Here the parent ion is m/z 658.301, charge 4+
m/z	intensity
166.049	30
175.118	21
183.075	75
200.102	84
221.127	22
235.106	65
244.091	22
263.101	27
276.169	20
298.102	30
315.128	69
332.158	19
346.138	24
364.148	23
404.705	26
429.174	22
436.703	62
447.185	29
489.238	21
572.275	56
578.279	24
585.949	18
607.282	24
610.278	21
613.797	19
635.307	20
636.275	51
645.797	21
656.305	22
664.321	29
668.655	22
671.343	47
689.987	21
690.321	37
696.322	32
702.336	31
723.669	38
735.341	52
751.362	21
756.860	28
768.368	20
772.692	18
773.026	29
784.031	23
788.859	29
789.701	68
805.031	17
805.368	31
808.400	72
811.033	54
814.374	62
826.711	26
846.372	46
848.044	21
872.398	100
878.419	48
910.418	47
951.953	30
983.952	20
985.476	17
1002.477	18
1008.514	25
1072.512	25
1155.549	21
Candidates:
- AQDFTTFKDGQTAM(+15.99)SIHVM(+15.99)QGER | confident
Modifications: oxidation on M14 and oxidation on M19
Chemical formula: C110H172N32O39S2
Calculated mass: 2629.1901 Da
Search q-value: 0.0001
Assignments:
175.118	y1+
183.075	b2-NH3+
200.102	b2+
235.106	int. DF-CO
244.091	int. QD
263.101	int. DF
276.169	int. FK
298.102	b3-NH3+
315.128	b3+
346.138	int. DFT-H2O
364.148	int. DFT
404.705	y7-CH4SO++
436.703	y7++
489.238	y4+
572.275	y5-CH4SO+
578.279	y10-CH4SO++
607.282	y16+++
610.278	y10++
613.797	y11-CH4SO++
636.275	y5+
645.797	y11++
656.305	y17+++
664.321	y12-CH4SO++
671.343	y6-CH4SO+
689.987	y18+++
690.321	y18+++ isotope
696.322	y12++
723.669	y19+++
735.341	y6+
756.860	y14-CH4SO++
772.692	y20+++
773.026	y20+++ isotope
788.859	y14++
808.400	y7-CH4SO+
811.033	y21+++
814.374	y15-CH4SO++
846.372	y15++
872.398	y7+
878.419	y16-CH4SO++
910.418	y16++
951.953	y17-CH4SO++
983.952	y17++
985.476	y8+
1008.514	y9-CH4SO+
1072.512	y9+
1155.549	y10-CH4SO+

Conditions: The digesting enzyme was trypsin. For these measurements the instrument was Orbitrap Fusion Lumos and fragmentation was done by HCD.